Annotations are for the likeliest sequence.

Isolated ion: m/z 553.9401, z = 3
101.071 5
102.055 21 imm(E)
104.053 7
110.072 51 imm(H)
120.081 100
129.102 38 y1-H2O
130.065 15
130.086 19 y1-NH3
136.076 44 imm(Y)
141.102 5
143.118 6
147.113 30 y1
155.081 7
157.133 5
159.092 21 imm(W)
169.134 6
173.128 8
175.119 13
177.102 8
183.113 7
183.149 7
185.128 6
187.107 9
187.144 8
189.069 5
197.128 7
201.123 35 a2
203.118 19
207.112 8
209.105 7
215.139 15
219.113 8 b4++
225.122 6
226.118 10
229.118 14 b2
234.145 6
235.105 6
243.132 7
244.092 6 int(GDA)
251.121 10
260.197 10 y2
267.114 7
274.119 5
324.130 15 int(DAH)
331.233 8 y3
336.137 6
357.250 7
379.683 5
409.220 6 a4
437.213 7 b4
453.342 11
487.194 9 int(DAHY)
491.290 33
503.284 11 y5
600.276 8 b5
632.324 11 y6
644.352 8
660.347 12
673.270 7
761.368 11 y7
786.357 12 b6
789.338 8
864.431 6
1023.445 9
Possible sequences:
* IDAHYWLEEGDALK [high, 99%]
Modified residues: none | Monoisotopic mass: 1658.7940 Da | Error: +2.7 ppm | Explained intensity: 47% | Bonds covered: 10 of 13 | Order not fixed by the main ion series: I1-D2, A3-H4, G10-D11

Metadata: Sample organism: Drosophila melanogaster. Enzymatic digestion was performed using trypsin. The peptide ions were fragmented by HCD; the mass spectrometer was Q Exactive.